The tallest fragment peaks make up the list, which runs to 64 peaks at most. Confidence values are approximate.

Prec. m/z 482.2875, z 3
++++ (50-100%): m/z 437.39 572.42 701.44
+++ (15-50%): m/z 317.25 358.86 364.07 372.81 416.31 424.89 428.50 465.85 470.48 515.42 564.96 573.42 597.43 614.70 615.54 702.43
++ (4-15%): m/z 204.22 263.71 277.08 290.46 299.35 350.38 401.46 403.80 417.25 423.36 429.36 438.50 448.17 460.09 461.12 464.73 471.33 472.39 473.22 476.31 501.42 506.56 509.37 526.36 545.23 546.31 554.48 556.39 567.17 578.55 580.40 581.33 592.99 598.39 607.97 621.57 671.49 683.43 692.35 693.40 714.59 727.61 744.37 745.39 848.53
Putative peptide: QRLQAFEGVVIGK
Certainty: confident
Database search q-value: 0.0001
Residues the ladder does not order: Q1-Q4, G12-K13
What each peak is:
y6 572.42
b7^2 437.39
y7 701.44
b6^2 372.81
b7-H2O^2 428.50
b5 597.43
y6 iso1 573.42
y8^2 424.89
y5 515.42
y4 416.31
y7 iso1 702.43
b8^2 465.85
y3 317.25
b10^2 564.96
b5^2 299.35
b5 iso1 598.39
y2 204.22
precursor-H2O^3 476.31
b6 744.37
y8 848.53
b11^2 621.57
b4 526.36
y4 iso1 417.25
y7-H2O 683.43
b4-NH3 509.37
b6 iso1 745.39
b4^2 263.71

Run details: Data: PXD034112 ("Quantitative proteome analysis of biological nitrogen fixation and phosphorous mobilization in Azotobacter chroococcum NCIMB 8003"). Experimental condition: organism: Azotobacter chroococcum; strain: NCIMB 8003; material: cells. Protease: trypsin. How were the spectra acquired? On Orbitrap Fusion, using CID. Fragment masses are of low resolution, good to about 0.5 m/z.